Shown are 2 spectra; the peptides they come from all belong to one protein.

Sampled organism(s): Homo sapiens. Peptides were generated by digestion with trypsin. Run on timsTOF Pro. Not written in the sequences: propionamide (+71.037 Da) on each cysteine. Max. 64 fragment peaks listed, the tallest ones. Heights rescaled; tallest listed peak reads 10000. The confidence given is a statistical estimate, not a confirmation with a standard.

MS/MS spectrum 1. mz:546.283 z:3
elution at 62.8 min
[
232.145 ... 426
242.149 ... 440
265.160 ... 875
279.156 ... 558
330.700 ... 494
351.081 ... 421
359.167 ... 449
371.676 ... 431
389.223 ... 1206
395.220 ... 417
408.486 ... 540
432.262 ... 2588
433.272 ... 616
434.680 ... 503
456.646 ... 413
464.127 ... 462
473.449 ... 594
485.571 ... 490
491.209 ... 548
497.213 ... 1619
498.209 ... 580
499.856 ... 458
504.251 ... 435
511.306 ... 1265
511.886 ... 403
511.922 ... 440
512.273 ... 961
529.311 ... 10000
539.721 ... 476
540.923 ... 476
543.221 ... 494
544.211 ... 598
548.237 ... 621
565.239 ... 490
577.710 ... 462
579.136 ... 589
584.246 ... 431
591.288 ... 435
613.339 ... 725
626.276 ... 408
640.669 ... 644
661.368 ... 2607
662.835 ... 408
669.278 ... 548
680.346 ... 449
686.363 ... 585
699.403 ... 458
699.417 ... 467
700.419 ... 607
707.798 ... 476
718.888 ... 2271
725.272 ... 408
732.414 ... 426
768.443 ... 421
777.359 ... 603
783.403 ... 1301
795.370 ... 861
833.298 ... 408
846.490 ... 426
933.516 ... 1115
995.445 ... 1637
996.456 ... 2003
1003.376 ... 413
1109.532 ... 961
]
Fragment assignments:
232.15 y2 +GR
432.26 y4 +SI
529.31 y5 +P
265.16 y5++
699.42 y7 +GL
846.49 y8 +F
933.52 y9 +S
661.37 y12++ +PYK
718.89 y13++ +D
783.40 y14++ +E
995.45 b9
511.31 y5-H2O
389.22 internal-PYK
680.35 internal-PYKSFG
996.46 b9 isotope
Top candidate: AEDPYKSFGLPSIGR [99%]

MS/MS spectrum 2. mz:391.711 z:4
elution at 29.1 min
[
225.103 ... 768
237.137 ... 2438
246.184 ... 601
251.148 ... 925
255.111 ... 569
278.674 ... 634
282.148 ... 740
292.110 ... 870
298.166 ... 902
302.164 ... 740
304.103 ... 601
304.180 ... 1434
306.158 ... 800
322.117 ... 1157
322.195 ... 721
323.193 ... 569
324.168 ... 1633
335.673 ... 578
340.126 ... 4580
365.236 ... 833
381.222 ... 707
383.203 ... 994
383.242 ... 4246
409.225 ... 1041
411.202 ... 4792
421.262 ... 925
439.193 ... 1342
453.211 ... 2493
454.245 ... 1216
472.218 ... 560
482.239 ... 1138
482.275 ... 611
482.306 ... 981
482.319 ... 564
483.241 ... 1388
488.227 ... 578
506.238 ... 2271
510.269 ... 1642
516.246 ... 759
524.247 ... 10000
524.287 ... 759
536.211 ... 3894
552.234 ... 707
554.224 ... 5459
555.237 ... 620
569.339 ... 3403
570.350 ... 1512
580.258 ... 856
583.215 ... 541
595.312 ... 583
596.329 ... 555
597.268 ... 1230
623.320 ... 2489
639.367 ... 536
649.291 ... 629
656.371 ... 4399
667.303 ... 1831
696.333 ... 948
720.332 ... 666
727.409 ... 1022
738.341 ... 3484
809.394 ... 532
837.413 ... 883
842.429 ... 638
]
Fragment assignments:
246.18 y2 +VK
383.24 y3 +H
482.31 y4 +V
569.34 y5 +S
656.37 y6 +S
727.41 y7 +A
842.43 y8 +D
421.26 b4
623.32 b6 +SD
837.41 b8 +VD
Top candidate: VAIHSDVDASSVHVK [99%]

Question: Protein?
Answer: Propionyl-CoA carboxylase alpha chain, mitochondrial (PCCA, P05165).

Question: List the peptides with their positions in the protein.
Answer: VAIHSDVDASSVHVK (90-104), AEDPYKSFGLPSIGR (402-416).

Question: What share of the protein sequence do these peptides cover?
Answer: The covered part amounts to 30 of 728 residues (4%).